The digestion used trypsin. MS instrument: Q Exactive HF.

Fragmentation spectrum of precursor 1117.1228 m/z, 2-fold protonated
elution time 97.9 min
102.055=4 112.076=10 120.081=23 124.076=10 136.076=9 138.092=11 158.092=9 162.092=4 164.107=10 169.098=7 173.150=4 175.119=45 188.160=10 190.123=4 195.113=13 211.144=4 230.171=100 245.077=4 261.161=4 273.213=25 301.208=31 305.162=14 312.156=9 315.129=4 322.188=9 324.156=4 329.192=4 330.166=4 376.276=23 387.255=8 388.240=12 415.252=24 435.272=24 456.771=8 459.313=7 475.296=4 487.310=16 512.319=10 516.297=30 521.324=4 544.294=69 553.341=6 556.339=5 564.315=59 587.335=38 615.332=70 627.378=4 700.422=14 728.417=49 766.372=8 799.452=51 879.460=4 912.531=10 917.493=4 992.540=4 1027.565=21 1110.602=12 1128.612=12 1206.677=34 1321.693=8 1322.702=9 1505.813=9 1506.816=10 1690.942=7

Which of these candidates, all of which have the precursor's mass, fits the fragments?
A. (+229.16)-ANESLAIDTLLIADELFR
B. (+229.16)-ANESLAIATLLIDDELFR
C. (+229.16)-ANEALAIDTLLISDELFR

C - (+229.16)-ANEALAIDTLLISDELFR.

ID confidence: secure, 99%
Annotated peaks: 175.119 = y1 | 322.188 = y2 | 435.272 = y3 | 564.315 = y4 | 766.372 = y6 | 879.460 = y7 | 992.540 = y8 | 1206.677 = y10 | 1321.693 = y11 | 1505.813 = y13 | 301.208 = b1 | 415.252 = b2 | 544.294 = b3 | 615.332 = b4 | 728.417 = b5 | 799.452 = b6 | 912.531 = b7 | 1027.565 = b8 | 1128.612 = b9 | 158.092 = y1-NH3 | 305.162 = y2-NH3 | 1110.602 = b9-H2O | 273.213 = a1 | 387.255 = a2 | 516.297 = a3 | 587.335 = a4 | 700.422 = a5 | 245.077 = internal-DE | 261.161 = internal-LF | 312.156 = internal-IDT-H2O | 315.129 = internal-NEA | 330.166 = internal-IDT | 102.055 = Imm-E | 120.081 = Imm-F | 230.171 = cleaved tag | 1322.702 = y11 isotope | 1506.816 = y13 isotope